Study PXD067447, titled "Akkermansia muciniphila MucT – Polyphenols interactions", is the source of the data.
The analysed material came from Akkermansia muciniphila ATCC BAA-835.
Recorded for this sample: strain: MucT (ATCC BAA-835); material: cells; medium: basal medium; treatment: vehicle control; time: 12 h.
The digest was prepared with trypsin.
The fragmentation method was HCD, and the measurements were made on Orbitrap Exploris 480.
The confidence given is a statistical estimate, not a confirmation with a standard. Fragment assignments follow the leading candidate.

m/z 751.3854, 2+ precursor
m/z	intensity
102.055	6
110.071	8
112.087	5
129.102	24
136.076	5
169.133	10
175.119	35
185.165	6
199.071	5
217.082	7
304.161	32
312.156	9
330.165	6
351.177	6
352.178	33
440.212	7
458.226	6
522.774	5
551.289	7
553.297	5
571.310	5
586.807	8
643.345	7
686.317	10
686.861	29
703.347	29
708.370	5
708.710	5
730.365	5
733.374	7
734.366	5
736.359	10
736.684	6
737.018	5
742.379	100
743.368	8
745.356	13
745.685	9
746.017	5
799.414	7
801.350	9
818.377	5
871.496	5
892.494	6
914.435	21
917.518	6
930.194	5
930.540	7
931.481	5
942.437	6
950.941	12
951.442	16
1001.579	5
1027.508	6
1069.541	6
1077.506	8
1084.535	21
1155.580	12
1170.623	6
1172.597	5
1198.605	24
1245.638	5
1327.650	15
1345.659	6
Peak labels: 175.119 [y1+] | 304.161 [y2+] | 703.347 [y5+] | 818.377 [y6+] | 522.774 [y8++] | 551.289 [y9++] | 1172.597 [y10+] | 586.807 [y10++] | 643.345 [y11++] | 686.861 [y12++] | 217.082 [b2+] | 330.165 [b3+] | 458.226 [b5+] | 571.310 [b6+] | 799.414 [b8+] | 1198.605 [b11+] | 1327.650 [b12+] | 686.317 [y5-NH3+] | 801.350 [y6-NH3+] | 914.435 [y7-NH3+] | 1027.508 [y8-NH3+] | 1084.535 [y9-NH3+] | 1155.580 [y10-NH3+] | 199.071 [b2-H2O+] | 312.156 [b3-H2O+] | 440.212 [b5-H2O+] | 553.297 [b6-H2O+] | 102.055 [a1+] | 742.379 [precursor-H2O++] | 112.087 [Imm-R-NH3]
Putative peptide: ESLAGILDNREER
Confidence in the match: near certain
Elemental formula: C61H104N20O24
Theoretical neutral mass: 1500.7532 Da
Error: +2.0 ppm
Taxon: Akkermansia muciniphila
Measured neutral mass: 1500.756 Da
Order not fixed by the main ion series: N9-E11